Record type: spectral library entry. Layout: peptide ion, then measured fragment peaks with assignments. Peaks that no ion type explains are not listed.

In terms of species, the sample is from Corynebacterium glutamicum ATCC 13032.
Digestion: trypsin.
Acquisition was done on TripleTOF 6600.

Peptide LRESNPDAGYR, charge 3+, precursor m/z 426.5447
112.087   863 <R-NH3 immonium> | 136.074   3406 <Y immonium> | 175.119   3503 <y1> | 213.086   3103 <internal-PD> | 253.167   4417 <b2-NH3>
270.188   1235 <b2> | 321.157   1007 <y2-NH3> | 338.184   1247 <y2> | 371.245   776 <a3> | 378.176   1897 <y3-NH3>
395.206   4009 <y3> | 449.216   743 <y4-NH3> | 466.238   8682 <y4> | 468.262   1343 <b4-H2O> | 486.263   2400 <b4>
563.262   2118 <y5-H2O> | 572.319   2856 <a5> | 581.270   6021 <y5> | 583.284   1750 <b5-NH3> | 600.312   10000 <b5>
660.320   628 <y6-H2O>
Estimated probability: 0.99

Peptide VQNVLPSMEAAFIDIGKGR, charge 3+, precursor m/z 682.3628
120.081   2981 <F immonium> | 228.134   3694 <b2> | 513.311   2147 <y5-NH3> | 530.342   10000 <y5> | 645.368   5005 <y6>
649.343   2235 <y18+++> | 758.447   1425 <y7> | 905.504   1241 <y8> | 976.565   3445 <y9> | 1047.594   4438 <y10>
1176.620   1490 <y11> | 1394.702   2235 <y13> | 1491.760   3550 <y14>
Estimated probability: 0.99